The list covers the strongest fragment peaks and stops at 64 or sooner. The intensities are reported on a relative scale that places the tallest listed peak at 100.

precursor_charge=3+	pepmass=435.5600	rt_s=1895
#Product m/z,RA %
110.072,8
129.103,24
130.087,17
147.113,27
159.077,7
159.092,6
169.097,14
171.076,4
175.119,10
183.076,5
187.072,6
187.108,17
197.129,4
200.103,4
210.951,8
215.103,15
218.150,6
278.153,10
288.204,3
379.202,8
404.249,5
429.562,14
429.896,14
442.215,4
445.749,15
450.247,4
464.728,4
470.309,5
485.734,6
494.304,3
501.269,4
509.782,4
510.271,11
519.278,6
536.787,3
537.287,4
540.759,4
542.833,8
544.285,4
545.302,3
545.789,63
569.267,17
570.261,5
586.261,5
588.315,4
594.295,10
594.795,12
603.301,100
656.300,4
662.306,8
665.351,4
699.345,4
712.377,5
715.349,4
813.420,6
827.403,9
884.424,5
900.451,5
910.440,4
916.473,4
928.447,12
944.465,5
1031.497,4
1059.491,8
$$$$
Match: VDAENRLQTMK
How sure: near certain
PTMs: none | Molecular formula: C53H93N17O19S | Monoisotopic mass: 1303.6554 Da | Precursor error: +2.1 ppm | Cleavages seen: 7 of 10 | Order not fixed by the main ion series: N5-Q8
Fragment annotation: 129.103 y1-H2O; 130.087 y1-NH3; 147.113 y1; 159.077 int DA-CO; 187.072 int DA; 187.108 a2; 215.103 b2; 278.153 y2; 379.202 y3; 445.749 y7(2+); 501.269 y8-H2O(2+); 510.271 y8(2+); 536.787 y9-H2O(2+); 537.287 y9-H2O(2+) 13C; 545.789 y9(2+); 594.295 y10-H2O(2+); 594.795 y10-H2O(2+) 13C; 603.301 y10(2+)

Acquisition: Biological source: Homo sapiens. The proteins had been digested by trypsin. Fragmentation method: HCD.